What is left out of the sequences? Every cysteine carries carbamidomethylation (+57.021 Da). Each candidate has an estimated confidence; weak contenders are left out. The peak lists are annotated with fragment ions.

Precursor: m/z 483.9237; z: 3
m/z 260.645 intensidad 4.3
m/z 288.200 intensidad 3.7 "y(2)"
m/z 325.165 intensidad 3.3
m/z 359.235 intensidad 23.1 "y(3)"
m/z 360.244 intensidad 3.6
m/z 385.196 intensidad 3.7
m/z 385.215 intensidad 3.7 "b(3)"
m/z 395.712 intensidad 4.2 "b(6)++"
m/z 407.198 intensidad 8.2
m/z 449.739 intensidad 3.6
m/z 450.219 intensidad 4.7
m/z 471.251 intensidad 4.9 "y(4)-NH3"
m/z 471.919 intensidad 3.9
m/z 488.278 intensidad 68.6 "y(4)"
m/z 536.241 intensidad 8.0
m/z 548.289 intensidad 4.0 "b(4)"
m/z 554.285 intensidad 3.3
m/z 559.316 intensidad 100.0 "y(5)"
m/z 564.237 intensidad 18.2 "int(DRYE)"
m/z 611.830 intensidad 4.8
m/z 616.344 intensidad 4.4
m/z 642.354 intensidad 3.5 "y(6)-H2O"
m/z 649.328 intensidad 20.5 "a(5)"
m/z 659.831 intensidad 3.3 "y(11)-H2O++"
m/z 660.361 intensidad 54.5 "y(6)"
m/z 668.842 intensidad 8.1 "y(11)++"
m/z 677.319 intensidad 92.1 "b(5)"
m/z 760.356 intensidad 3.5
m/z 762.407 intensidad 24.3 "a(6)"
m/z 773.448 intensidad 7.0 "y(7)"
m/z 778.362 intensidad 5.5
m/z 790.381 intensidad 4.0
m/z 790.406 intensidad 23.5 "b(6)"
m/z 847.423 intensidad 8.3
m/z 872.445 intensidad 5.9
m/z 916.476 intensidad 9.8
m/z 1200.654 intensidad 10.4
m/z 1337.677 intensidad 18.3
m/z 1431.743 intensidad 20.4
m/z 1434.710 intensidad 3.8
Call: IDRYELTAEALR
Confidence in the match: 0.99
Modifications: none; Elemental formula: C63H104N18O21; Matched intensity: 76%; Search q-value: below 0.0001; Precursor neutral mass: 1448.749 Da; Order not shown by the fragments: D2-R3, L11-R12

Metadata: Enzymatic digestion was performed using trypsin.